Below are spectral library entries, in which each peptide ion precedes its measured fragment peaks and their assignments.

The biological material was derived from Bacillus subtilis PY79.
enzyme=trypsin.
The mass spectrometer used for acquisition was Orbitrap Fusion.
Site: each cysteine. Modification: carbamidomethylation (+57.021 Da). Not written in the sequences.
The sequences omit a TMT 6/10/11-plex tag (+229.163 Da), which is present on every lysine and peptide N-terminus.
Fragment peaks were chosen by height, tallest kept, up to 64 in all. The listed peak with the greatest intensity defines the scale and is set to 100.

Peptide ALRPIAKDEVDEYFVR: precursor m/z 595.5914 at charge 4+
[
110.071(9)
120.081(12) "imm F"
136.076(9) "imm Y"
175.119(12) "y1"
176.160(3)
183.149(4)
229.111(7)
230.171(26) "tag ion"
242.150(3)
248.181(22)
259.267(76)
301.208(4) "b1"
313.245(3)
341.146(5)
376.277(22)
414.293(5) "b2"
447.314(18)
544.331(9) "int(AKD)"
546.383(18)
553.368(9) "b3-17"
570.393(7) "b3"
584.321(7) "y4"
655.364(4)
659.467(3)
713.364(12) "y5"
755.437(4)
773.511(4)
785.475(5)
828.392(7) "y6"
829.570(3)
927.460(4) "y7"
999.606(6)
1056.503(9) "y8"
1165.724(4)
1171.530(3) "y9"
1251.868(4)
1323.848(30) "b8"
1413.888(6)
1435.872(4) "b9-17"
1452.897(7) "b9"
1508.863(7)
1528.790(5) "y10"
1542.927(9)
1599.828(8) "y11"
1637.909(4)
1666.994(39) "b11"
1768.042(5) "a12"
1796.036(34) "b12"
1800.978(3)
1809.963(16) "y13"
1931.106(14) "a13"
1948.035(4)
1958.099(5)
1959.103(13) "b13"
2046.078(5)
2063.101(7)
2064.093(12)
2078.166(3) "a14"
2106.168(5) "b14"
2150.183(5)
2204.201(13)
2221.222(85)
2250.216(3)
2379.354(100) "precursor"
]
Conf.: high

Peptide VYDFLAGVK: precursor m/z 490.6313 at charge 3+
[
110.072(2)
120.081(18) "imm F"
136.076(3) "imm Y"
141.066(2)
159.077(1)
176.160(4)
188.160(2)
212.103(1)
225.135(1)
230.171(25) "tag ion"
248.181(5)
259.264(68)
301.244(4) "a1"
313.245(1)
315.260(2)
327.131(1)
329.239(9) "b1"
333.235(1)
341.234(1)
343.255(2)
359.250(1) "y1-17"
376.277(60) "y1"
377.240(2)
386.261(1)
464.308(1) "a2"
473.293(3)
473.330(2)
475.345(11) "y2"
492.303(6) "b2"
509.329(1)
532.367(36) "y3"
535.346(2)
557.351(1)
603.404(27) "y4"
606.329(2)
607.330(100) "b3"
636.430(5)
663.464(2)
696.462(1)
716.488(1) "y5"
726.404(14) "a4"
751.456(3)
754.399(58) "b4"
822.489(2)
839.488(3) "a5"
867.483(11) "b5"
938.519(3) "b6"
995.541(3) "b7"
1470.397(2)
]
Conf.: high